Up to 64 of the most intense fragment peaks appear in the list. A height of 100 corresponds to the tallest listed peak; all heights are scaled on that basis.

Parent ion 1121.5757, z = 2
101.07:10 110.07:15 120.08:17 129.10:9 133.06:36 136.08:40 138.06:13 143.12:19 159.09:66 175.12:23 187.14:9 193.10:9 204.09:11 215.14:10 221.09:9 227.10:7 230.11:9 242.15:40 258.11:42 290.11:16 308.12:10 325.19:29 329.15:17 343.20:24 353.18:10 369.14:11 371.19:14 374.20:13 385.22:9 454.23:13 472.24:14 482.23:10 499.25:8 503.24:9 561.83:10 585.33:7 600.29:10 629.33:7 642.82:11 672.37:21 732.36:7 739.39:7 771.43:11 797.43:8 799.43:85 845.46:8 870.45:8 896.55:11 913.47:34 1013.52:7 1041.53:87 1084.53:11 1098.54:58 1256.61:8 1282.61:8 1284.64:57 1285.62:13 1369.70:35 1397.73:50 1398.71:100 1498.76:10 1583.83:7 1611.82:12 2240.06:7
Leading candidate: RVEESVVNQGWITLQEAGIN (confidence 99%)
Modifications: none; Molecular formula: C97H156N28O33; Calculated mass: 2241.1390 Da; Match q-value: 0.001; Species: Escherichia coli
Peak assignments: 133.06: y1, 374.20: y4, 503.24: y5, 385.22: b3, 799.43: b7, 913.47: b8, 1041.53: b9, 1098.54: b10, 1284.64: b11, 642.82: b11^2, 1397.73: b12, 1498.76: b13, 1611.82: b14, 870.45: b15^2, 797.43: b14-18^2, 771.43: a7, 187.14: int. IT-28, 215.14: int. IT, 230.11: int. QE-28, 242.15: int. LQ, 258.11: int. QE, 325.19: int. TLQ-18, 329.15: int. QEA, 343.20: int. TLQ, 353.18: int. LQE-18, 371.19: int. LQE, 472.24: int. TLQE, 101.07: Q immonium, 159.09: W immonium

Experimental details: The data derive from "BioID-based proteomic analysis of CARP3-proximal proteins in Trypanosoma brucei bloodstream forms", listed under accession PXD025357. The origin of the sample is Trypanosoma brucei. Recorded for this sample: material: cells; time: bloodstream form. The digesting enzyme was trypsin. For these measurements the instrument was Q Exactive. Note that fragments of known charge are reported as if singly charged.